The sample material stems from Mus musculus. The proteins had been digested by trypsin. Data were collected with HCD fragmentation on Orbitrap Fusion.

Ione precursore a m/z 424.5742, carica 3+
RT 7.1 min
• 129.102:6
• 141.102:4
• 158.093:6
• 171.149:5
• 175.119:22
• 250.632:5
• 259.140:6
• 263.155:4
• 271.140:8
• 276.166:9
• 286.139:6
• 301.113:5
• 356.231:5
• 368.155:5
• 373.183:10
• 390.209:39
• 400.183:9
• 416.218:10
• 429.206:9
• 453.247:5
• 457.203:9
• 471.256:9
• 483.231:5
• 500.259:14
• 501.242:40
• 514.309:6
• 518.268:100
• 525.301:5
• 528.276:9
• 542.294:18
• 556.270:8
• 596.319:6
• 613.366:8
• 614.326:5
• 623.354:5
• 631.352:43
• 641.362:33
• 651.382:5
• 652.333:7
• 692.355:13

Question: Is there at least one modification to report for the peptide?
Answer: Yes, it is modified: a diglycine remnant of ubiquitin on K2.

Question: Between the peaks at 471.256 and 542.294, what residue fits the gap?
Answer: The difference is 71.038, which corresponds to alanine (A), residue mass 71.037.

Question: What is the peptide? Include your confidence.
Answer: LK[GG]DAVIQNTR [0.99]

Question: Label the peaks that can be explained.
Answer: 518.268 -> y4 | 631.352 -> y5 | 501.242 -> y4-NH3 | 390.209 -> y3 | 641.362 -> b5 | 175.119 -> y1 | 542.294 -> b4 | 500.259 -> y4-H2O | 373.183 -> y3-NH3 | 429.206 -> internal-K[GG]DA | 276.166 -> y2 | 471.256 -> b3 | 528.276 -> internal-K[GG]DAV | 613.366 -> a5 | 286.139 -> internal-DAV | 259.140 -> y2-NH3 | 158.093 -> y1-NH3 | 250.632 -> y4-H2O^2 | 356.231 -> b2 | 623.354 -> b5-H2O | 614.326 -> y5-NH3 | 453.247 -> b3-H2O